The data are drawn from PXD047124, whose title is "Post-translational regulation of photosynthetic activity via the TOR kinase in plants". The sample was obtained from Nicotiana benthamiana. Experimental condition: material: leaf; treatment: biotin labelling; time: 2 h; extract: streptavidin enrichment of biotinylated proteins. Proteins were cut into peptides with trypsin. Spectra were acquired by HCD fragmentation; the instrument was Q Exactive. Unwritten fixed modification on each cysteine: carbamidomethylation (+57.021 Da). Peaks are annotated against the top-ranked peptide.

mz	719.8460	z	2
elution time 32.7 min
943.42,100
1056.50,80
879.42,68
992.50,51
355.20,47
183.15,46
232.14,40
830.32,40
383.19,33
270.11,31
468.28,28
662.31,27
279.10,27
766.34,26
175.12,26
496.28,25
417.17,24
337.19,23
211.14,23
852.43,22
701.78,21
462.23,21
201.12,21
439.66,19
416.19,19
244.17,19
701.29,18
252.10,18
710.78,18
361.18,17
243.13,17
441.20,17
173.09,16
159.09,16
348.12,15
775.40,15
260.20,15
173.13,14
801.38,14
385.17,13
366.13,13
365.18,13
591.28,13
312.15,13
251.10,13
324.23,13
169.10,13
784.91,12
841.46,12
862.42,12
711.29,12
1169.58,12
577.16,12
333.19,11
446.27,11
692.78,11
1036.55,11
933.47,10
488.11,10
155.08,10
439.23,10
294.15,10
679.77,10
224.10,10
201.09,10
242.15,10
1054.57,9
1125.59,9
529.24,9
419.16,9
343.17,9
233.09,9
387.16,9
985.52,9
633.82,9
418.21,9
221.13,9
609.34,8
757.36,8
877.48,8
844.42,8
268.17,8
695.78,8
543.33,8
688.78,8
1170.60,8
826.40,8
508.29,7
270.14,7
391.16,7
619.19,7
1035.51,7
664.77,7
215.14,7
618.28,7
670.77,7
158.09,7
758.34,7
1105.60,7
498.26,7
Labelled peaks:
y1-NH3: 158.09
y1: 175.12
b3-H2O: 252.10
int(GPI): 268.17
b3: 270.11
int(PII): 324.23
a4: 355.20
b4-H2O: 365.18
b4: 383.19
y3: 439.23
a5: 468.28
b5: 496.28
y10^2: 633.82
y5: 701.29
y6-CH4SO: 766.34
y7-CH4SO: 879.42
y7: 943.42
y8-CH4SO: 992.50
y8: 1056.50
y9: 1169.58
Matches:
* N(deam)GPIILEM(ox)DTYR [98%]
Precursor mass error: -2.5 ppm; Share of listed intensity explained: 37%; Cleavages seen: 7 of 11; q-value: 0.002